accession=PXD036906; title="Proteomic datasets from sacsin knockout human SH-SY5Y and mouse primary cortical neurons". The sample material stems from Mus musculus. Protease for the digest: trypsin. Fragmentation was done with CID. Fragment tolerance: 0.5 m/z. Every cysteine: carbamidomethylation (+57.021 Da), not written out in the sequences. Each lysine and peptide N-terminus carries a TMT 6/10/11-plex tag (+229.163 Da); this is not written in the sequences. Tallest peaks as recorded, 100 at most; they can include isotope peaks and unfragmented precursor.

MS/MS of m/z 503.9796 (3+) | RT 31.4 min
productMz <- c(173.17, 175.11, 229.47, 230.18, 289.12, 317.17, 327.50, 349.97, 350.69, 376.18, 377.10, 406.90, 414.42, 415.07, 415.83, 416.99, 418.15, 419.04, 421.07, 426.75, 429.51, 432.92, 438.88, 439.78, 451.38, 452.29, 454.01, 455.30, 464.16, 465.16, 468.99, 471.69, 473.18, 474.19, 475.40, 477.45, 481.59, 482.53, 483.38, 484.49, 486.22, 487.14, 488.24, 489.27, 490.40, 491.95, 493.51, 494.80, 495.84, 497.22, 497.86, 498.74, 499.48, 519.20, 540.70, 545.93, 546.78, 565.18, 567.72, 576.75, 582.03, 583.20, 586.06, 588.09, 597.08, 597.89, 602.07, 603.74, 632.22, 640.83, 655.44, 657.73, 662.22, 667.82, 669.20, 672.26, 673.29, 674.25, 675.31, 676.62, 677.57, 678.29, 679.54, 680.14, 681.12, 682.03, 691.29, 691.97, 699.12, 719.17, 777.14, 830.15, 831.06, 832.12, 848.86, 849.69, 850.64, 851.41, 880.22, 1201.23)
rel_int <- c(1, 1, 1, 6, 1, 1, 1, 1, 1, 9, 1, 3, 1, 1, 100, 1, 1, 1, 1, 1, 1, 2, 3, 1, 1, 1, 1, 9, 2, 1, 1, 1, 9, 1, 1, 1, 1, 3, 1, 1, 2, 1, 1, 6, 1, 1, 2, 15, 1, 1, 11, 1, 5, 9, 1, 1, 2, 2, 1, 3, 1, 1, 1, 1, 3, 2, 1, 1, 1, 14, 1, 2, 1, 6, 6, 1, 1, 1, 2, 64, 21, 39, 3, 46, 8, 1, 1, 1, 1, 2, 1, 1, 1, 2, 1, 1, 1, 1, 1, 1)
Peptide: STFDKPK
How sure: 99%
Modifications: only the fixed ones; Chemical formula: C61[13C]12H119N12[15N]3O18; Intensity explained: 44%; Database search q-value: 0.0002; Protein's organism: Mus musculus; Neutral mass: 1508.917 Da; Order not fixed by the main ion series: F3-D4
Assigned peaks:
376.18: y1
377.10: y1 13C
415.83: y3++
455.30: y2-H2O
464.16: y4-H2O++
473.18: y2
474.19: y2 13C
497.86: precursor-H2O+++
519.20: b5++
546.78: y5++
597.08: y6++
680.14: b4
681.12: b4 13C